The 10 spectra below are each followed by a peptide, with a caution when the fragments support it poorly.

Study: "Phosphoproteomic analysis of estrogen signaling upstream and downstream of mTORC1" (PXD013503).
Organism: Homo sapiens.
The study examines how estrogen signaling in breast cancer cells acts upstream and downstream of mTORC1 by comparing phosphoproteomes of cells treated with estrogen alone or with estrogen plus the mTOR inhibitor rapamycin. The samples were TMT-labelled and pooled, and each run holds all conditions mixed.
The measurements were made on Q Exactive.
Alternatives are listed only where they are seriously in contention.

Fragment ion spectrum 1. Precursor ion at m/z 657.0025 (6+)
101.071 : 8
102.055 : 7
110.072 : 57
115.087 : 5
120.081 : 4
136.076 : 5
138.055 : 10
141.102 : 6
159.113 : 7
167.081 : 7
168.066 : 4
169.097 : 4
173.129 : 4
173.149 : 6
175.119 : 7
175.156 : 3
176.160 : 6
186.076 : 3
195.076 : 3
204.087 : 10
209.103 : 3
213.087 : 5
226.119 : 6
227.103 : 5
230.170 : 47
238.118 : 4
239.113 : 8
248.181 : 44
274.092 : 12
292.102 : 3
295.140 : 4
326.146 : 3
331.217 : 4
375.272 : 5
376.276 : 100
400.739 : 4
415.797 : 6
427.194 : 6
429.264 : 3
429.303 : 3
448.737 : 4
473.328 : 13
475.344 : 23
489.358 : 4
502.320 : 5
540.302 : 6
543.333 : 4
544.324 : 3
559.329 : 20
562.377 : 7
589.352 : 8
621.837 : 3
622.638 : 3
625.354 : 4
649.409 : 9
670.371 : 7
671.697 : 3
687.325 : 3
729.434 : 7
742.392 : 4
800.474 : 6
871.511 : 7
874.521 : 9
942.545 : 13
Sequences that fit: no reliable match

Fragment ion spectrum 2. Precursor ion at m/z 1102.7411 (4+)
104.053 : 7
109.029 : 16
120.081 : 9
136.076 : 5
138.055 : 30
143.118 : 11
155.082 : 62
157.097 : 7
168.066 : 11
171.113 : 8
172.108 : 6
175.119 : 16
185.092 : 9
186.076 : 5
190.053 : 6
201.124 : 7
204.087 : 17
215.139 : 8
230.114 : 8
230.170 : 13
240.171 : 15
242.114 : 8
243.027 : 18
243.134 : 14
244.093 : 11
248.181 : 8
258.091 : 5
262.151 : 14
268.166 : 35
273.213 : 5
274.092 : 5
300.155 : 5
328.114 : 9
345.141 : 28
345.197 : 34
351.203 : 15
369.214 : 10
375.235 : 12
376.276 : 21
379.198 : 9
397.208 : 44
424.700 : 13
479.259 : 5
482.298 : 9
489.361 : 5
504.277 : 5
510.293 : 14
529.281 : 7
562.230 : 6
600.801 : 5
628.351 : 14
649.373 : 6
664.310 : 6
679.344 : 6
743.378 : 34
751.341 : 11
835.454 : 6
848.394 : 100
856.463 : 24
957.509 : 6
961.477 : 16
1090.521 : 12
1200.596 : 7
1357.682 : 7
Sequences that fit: no reliable match

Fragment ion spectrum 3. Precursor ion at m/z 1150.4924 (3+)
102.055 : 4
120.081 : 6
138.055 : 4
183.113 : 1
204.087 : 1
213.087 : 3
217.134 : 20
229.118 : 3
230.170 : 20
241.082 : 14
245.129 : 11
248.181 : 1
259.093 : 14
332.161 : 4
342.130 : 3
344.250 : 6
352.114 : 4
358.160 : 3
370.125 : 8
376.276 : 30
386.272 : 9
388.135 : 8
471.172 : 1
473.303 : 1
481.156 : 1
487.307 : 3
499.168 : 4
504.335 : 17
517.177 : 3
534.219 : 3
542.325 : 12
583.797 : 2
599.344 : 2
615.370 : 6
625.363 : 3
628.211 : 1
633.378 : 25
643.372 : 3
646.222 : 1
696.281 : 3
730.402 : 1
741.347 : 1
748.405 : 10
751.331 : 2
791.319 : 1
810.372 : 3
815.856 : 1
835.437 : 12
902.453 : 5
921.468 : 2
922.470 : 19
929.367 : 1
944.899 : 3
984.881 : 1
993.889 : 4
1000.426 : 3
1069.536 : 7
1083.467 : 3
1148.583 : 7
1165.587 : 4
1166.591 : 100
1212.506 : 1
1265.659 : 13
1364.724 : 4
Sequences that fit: no reliable match

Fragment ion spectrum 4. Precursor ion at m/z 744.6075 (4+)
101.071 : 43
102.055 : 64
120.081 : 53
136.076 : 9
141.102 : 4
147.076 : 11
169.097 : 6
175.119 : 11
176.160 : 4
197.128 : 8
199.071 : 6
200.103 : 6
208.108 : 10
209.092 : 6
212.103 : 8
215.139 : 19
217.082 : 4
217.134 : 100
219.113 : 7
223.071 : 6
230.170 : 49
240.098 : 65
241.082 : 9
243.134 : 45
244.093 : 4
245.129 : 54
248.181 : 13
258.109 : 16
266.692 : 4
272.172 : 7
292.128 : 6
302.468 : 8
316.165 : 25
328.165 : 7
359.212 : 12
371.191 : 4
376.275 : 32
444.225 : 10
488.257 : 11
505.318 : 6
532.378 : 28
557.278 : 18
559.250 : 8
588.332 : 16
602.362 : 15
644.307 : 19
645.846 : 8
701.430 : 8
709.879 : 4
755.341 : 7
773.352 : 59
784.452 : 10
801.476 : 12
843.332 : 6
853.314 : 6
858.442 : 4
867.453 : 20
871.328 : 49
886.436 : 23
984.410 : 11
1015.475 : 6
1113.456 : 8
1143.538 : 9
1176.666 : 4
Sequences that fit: no confident match

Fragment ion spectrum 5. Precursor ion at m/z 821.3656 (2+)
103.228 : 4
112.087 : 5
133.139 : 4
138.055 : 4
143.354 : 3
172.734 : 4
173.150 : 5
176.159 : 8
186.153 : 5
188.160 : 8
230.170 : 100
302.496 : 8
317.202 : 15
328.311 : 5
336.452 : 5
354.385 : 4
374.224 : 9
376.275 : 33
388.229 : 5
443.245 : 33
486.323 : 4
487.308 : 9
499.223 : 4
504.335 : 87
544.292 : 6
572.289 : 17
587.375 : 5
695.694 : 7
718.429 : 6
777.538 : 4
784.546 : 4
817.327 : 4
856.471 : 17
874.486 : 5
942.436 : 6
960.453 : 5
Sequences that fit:
  (tmt)-SGS(ph)ESS(ph)VDQK(tmt)	medium, 65%
  (tmt)-SGS(ph)ES(ph)SVDQK(tmt)	very low, 30%
Too few site-determining ions to place the modification firmly.
Peak annotations for the leading candidate:
103.228 : 4 "?"
112.087 : 5 "?"
133.139 : 4 "?"
138.055 : 4 "?"
143.354 : 3 "?"
172.734 : 4 "?"
173.150 : 5 "?"
176.159 : 8 "?"
186.153 : 5 "?"
188.160 : 8 "?"
230.170 : 100 "intact tag"
302.496 : 8 "?"
317.202 : 15 "b1"
328.311 : 5 "?"
336.452 : 5 "?"
354.385 : 4 "?"
374.224 : 9 "b2"
376.275 : 33 "y1"
388.229 : 5 "?"
443.245 : 33 "b3-H3PO4"
486.323 : 4 "y2-H2O"
487.308 : 9 "y2-NH3"
499.223 : 4 "?"
504.335 : 87 "y2"
544.292 : 6 "?"
572.289 : 17 "b4-H3PO4"
587.375 : 5 "?"
695.694 : 7 "?"
718.429 : 6 "y4"
777.538 : 4 "?"
784.546 : 4 "?"
817.327 : 4 "?"
856.471 : 17 "?"
874.486 : 5 "y6-H3PO4"
942.436 : 6 "?"
960.453 : 5 "?"

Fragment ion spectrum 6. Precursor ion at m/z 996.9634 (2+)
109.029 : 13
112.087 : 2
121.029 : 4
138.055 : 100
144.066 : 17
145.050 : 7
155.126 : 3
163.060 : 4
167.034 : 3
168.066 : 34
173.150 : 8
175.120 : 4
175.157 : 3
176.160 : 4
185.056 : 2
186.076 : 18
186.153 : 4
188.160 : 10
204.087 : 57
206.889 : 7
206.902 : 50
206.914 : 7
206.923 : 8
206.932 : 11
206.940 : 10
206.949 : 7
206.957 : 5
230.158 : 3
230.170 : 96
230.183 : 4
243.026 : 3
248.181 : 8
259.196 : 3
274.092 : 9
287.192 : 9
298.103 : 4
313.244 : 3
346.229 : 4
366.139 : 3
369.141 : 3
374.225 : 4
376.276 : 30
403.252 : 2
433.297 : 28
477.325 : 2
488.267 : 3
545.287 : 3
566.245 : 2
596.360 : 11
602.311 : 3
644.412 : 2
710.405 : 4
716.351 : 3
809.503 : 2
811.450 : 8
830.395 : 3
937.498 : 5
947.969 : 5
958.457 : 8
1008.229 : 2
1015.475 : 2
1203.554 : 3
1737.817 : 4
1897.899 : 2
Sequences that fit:
  (tmt)-GSGGGGGGGGQGS(ph)TNYGK(tmt)	fairly high, 95%
Molecular formula: C72[13C]8H128N23[15N]2O32P
Error: +0.9 ppm
Explained intensity: 34%
Peak annotations:
109.029 : 13 "?"
112.087 : 2 "?"
121.029 : 4 "?"
138.055 : 100 "?"
144.066 : 17 "?"
145.050 : 7 "?"
155.126 : 3 "?"
163.060 : 4 "?"
167.034 : 3 "?"
168.066 : 34 "?"
173.150 : 8 "?"
175.120 : 4 "?"
175.157 : 3 "?"
176.160 : 4 "?"
185.056 : 2 "?"
186.076 : 18 "?"
186.153 : 4 "?"
188.160 : 10 "?"
204.087 : 57 "?"
206.889 : 7 "?"
206.902 : 50 "?"
206.914 : 7 "?"
206.923 : 8 "?"
206.932 : 11 "?"
206.940 : 10 "?"
206.949 : 7 "?"
206.957 : 5 "?"
230.158 : 3 "?"
230.170 : 96 "intact tag"
230.183 : 4 "?"
243.026 : 3 "?"
248.181 : 8 "?"
259.196 : 3 "a1"
274.092 : 9 "?"
287.192 : 9 "b1"
298.103 : 4 "?"
313.244 : 3 "?"
346.229 : 4 "a2"
366.139 : 3 "?"
369.141 : 3 "?"
374.225 : 4 "b2"
376.276 : 30 "y1"
403.252 : 2 "a3"
433.297 : 28 "y2"
477.325 : 2 "?"
488.267 : 3 "b4"
545.287 : 3 "b5"
566.245 : 2 "?"
596.360 : 11 "y3"
602.311 : 3 "b6"
644.412 : 2 "?"
710.405 : 4 "y4"
716.351 : 3 "b8"
809.503 : 2 "?"
811.450 : 8 "y5"
830.395 : 3 "b10"
937.498 : 5 "y7-H3PO4"
947.969 : 5 "precursor-H3PO4^2"
958.457 : 8 "b11"
1008.229 : 2 "?"
1015.475 : 2 "b12"
1203.554 : 3 "?"
1737.817 : 4 "?"
1897.899 : 2 "?"

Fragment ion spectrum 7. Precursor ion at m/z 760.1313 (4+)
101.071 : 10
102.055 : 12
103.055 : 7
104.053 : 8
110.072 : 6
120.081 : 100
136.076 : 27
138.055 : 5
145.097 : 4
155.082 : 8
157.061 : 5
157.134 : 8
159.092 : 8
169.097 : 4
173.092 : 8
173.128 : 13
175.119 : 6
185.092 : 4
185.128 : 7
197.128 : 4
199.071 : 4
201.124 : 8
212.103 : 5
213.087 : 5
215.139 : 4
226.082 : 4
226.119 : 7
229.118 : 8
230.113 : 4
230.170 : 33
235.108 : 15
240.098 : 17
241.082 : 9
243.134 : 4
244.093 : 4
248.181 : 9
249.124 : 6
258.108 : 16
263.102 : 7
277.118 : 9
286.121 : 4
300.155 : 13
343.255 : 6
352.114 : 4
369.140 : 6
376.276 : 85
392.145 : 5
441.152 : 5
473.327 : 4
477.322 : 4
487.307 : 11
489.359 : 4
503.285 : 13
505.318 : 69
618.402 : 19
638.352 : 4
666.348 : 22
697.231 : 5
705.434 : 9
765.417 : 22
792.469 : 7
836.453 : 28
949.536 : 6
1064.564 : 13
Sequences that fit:
  (tmt)-LC(cam)YVALDFEQ(deam)EMATVASSSSLEK(tmt)	medium, 75%
  (tmt)-LC(cam)YVALDFEQEMATVASSSSLEK(tmt) at M+1	very low, 15%
Deamidation and a 13C precursor both add about 1 Da.
Peak annotations for the leading candidate:
101.071 : 10 "?"
102.055 : 12 "Imm-E"
103.055 : 7 "?"
104.053 : 8 "Imm-M"
110.072 : 6 "?"
120.081 : 100 "Imm-F"
136.076 : 27 "Imm-Y"
138.055 : 5 "?"
145.097 : 4 "int. AT-CO"
155.082 : 8 "int. AT-H2O"
157.061 : 5 "?"
157.134 : 8 "int. AL-CO"
159.092 : 8 "?"
169.097 : 4 "?"
173.092 : 8 "int. AT"
173.128 : 13 "int. TV-CO"
175.119 : 6 "?"
185.092 : 4 "?"
185.128 : 7 "int. AL"
197.128 : 4 "?"
199.071 : 4 "?"
201.124 : 8 "int. TV"
212.103 : 5 "?"
213.087 : 5 "?"
215.139 : 4 "int. LE-CO"
226.082 : 4 "?"
226.119 : 7 "?"
229.118 : 8 "int. LD"
230.113 : 4 "?"
230.170 : 33 "intact tag"
235.108 : 15 "int. DF-CO"
240.098 : 17 "?"
241.082 : 9 "?"
243.134 : 4 "int. LE"
244.093 : 4 "?"
248.181 : 9 "?"
249.124 : 6 "int. FE-CO"
258.108 : 16 "?"
263.102 : 7 "int. DF"
277.118 : 9 "int. FE"
286.121 : 4 "?"
300.155 : 13 "int. ALD"
343.255 : 6 "b1"
352.114 : 4 "?"
369.140 : 6 "?"
376.276 : 85 "y1"
392.145 : 5 "int. DFE"
441.152 : 5 "?"
473.327 : 4 "?"
477.322 : 4 "?"
487.307 : 11 "y2-H2O"
489.359 : 4 "?"
503.285 : 13 "b2"
505.318 : 69 "y2"
618.402 : 19 "y3"
638.352 : 4 "a3"
666.348 : 22 "b3"
697.231 : 5 "?"
705.434 : 9 "y4"
765.417 : 22 "b4"
792.469 : 7 "y5"
836.453 : 28 "b5"
949.536 : 6 "b6"
1064.564 : 13 "b7"

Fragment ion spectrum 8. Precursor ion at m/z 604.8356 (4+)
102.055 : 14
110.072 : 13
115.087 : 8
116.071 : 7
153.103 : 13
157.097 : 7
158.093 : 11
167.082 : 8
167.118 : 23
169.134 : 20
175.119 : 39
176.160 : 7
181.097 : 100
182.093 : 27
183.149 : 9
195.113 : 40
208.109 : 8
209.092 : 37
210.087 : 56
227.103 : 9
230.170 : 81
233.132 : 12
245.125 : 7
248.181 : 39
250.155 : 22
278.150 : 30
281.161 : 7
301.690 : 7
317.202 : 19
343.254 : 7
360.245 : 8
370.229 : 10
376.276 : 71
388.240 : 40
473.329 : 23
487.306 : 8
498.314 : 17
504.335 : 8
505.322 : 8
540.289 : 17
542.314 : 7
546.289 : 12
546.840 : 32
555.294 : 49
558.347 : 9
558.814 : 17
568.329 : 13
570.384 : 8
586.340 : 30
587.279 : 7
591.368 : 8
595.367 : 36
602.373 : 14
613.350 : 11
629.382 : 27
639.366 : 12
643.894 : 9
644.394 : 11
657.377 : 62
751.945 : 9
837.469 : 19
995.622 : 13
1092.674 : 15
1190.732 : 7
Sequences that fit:
  (tmt)-SAPTAPT(ph)PPPPPPPATPRK(tmt) at M+1	high, 99%
Molecular formula: C102[13C]8H178N25[15N]2O31P
Explained intensity: 40%
Peak annotations:
102.055 : 14 "?"
110.072 : 13 "?"
115.087 : 8 "?"
116.071 : 7 "?"
153.103 : 13 "?"
157.097 : 7 "?"
158.093 : 11 "?"
167.082 : 8 "?"
167.118 : 23 "?"
169.134 : 20 "?"
175.119 : 39 "?"
176.160 : 7 "?"
181.097 : 100 "?"
182.093 : 27 "?"
183.149 : 9 "?"
195.113 : 40 "?"
208.109 : 8 "?"
209.092 : 37 "?"
210.087 : 56 "?"
227.103 : 9 "?"
230.170 : 81 "intact tag"
233.132 : 12 "?"
245.125 : 7 "?"
248.181 : 39 "?"
250.155 : 22 "?"
278.150 : 30 "?"
281.161 : 7 "?"
301.690 : 7 "?"
317.202 : 19 "b1"
343.254 : 7 "?"
360.245 : 8 "a2"
370.229 : 10 "b2-H2O"
376.276 : 71 "y1"
388.240 : 40 "b2"
473.329 : 23 "?"
487.306 : 8 "?"
498.314 : 17 "y7^2"
504.335 : 8 "?"
505.322 : 8 "?"
540.289 : 17 "?"
542.314 : 7 "?"
546.289 : 12 "?"
546.840 : 32 "y8^2"
555.294 : 49 "?"
558.347 : 9 "a4"
558.814 : 17 "?"
568.329 : 13 "b4-H2O"
570.384 : 8 "?"
586.340 : 30 "b4"
587.279 : 7 "?"
591.368 : 8 "?"
595.367 : 36 "y9^2"
602.373 : 14 "?"
613.350 : 11 "?"
629.382 : 27 "a5"
639.366 : 12 "b5-H2O"
643.894 : 9 "y10^2"
644.394 : 11 "y10^2 iso1"
657.377 : 62 "b5"
751.945 : 9 "?"
837.469 : 19 "b7-H3PO4"
995.622 : 13 "y7"
1092.674 : 15 "y8"
1190.732 : 7 "?"

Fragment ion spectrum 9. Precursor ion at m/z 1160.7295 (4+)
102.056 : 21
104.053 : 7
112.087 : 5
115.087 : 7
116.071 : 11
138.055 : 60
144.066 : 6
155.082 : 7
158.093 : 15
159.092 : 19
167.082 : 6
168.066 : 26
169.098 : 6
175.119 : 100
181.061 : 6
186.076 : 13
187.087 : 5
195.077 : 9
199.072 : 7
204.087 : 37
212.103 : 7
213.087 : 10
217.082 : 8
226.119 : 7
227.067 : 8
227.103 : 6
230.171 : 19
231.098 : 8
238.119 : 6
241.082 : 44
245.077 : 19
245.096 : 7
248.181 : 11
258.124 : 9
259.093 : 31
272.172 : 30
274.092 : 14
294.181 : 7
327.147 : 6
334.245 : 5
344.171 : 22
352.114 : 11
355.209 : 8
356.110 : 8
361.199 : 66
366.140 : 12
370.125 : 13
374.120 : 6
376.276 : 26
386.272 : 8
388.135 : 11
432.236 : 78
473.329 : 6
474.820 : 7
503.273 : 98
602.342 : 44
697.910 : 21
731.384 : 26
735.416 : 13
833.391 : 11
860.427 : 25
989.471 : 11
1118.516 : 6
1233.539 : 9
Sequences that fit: unassigned

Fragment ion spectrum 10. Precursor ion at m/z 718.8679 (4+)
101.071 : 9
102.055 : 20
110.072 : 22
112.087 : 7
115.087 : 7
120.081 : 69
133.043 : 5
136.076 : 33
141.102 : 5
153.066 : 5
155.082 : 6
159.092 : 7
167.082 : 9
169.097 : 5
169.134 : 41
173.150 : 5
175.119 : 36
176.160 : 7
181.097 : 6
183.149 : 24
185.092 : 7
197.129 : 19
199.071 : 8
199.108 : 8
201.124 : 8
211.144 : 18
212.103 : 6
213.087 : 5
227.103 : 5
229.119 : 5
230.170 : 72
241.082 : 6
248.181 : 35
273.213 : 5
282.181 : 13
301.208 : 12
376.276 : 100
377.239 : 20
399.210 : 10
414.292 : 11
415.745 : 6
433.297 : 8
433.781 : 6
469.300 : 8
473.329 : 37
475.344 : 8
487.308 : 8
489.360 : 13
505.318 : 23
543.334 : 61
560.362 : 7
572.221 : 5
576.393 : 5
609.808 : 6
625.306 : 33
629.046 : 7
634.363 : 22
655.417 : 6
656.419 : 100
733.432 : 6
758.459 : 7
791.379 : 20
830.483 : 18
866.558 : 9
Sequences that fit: none found